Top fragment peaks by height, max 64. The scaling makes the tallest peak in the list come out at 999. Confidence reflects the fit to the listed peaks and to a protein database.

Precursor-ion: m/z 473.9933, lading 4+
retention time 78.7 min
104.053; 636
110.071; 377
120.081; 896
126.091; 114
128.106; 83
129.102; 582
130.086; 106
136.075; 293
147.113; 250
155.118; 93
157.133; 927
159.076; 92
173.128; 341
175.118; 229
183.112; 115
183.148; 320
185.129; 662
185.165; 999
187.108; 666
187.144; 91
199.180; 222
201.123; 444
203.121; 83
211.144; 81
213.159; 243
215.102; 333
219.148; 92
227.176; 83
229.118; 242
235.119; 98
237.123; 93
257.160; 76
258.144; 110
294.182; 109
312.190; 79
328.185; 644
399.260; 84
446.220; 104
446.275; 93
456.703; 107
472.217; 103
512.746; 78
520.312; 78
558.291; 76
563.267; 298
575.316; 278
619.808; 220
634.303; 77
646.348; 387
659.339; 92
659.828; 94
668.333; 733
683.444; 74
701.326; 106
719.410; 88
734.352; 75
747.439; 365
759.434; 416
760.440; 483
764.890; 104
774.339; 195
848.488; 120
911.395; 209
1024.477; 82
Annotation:
y(1) 147.113
y(6) 774.339
y(7) 911.395
y(8) 1024.477
y(8)^2 512.746
y(9)^2 563.267
y(10)^2 619.808
y(11)^2 668.333
b(2) 213.159
b(3) 328.185
b(5) 558.291
y(1)-H2O 129.102
y(1)-NH3 130.086
y(2)-H2O 257.160
y(2)-NH3 258.144
y(11)-NH3^2 659.828
a(2) 185.165
PLT-H2O internal 294.182
PLT internal 312.190
imm M 104.053
imm H 110.071
Suggested sequence: VLDVMPLTLHAC(cam)MHQK
Confidence in the match: very strong
Close rivals: none
Mods: carbamidomethylation on C12
Formula: C82H137N23O22S3
Mass error: -1.6 ppm
Share of listed intensity explained: 38%
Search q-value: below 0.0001
Protein: ATP-dependent RNA helicase DDX24 (Ddx24, Q9ESV0)
Residues: 609-624
Order taken from the database: V1-L2, V4-M5, A11-Q15

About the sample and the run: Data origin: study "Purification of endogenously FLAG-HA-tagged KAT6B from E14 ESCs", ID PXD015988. The analysed material came from Mus musculus. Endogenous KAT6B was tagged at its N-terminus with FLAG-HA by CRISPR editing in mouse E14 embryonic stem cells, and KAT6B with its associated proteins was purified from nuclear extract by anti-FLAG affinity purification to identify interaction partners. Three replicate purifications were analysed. The sample: strain: E14 embryonic stem cells; material: nuclear extract; genotype: endogenous N-terminal FLAG-HA-tagged Kat6b; treatment: FLAG affinity purification, bait KAT6B; extract: anti-FLAG pull-down eluate, in-gel trypsin digest. Digestion was done with trypsin. Data were collected with HCD fragmentation on Orbitrap Fusion Lumos.